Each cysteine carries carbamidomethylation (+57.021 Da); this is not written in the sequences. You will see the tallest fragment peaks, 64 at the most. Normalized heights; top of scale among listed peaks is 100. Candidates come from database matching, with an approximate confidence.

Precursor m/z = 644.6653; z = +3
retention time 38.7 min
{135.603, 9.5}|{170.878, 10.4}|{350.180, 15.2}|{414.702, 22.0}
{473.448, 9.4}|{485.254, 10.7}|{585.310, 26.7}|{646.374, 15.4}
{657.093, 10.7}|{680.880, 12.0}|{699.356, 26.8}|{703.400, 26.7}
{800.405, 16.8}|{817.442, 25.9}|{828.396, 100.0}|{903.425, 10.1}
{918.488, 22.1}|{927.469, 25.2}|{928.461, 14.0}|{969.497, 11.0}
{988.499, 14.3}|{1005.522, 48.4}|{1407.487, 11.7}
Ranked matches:
  NTRNVNEVSTNGPTSITK (good, 90%)
Elemental formula: C78H134N26O31
Calculated monoisotopic mass: 1930.9708 Da
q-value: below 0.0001
Organism: Trichoplusia ni
Measured neutral mass: 1930.974 Da
Peak assignments:
{135.603, 9.5} none|{170.878, 10.4} none|{350.180, 15.2} b6++|{414.702, 22.0} b7++
{473.448, 9.4} none|{485.254, 10.7} none|{585.310, 26.7} b5+|{646.374, 15.4} y6+
{657.093, 10.7} none|{680.880, 12.0} none|{699.356, 26.8} b6+|{703.400, 26.7} y7+
{800.405, 16.8} a7+|{817.442, 25.9} y8+|{828.396, 100.0} b7+|{903.425, 10.1} none
{918.488, 22.1} y9+|{927.469, 25.2} b8+|{928.461, 14.0} none|{969.497, 11.0} none
{988.499, 14.3} y10-NH3+|{1005.522, 48.4} y10+|{1407.487, 11.7} none

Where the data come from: Source organism: Trichoplusia ni. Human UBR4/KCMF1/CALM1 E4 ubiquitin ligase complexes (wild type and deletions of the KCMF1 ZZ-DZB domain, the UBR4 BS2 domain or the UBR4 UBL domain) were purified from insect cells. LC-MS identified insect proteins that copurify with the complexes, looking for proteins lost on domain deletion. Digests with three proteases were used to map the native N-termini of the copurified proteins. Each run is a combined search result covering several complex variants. Sample details: strain: High Five cells; material: purified recombinant human UBR4/KCMF1/CALM1 complex with copurified insect proteins; extract: HisTrap affinity and size-exclusion purification. Proteolytic enzyme: trypsin. Acquired on Orbitrap Exploris 480 with HCD.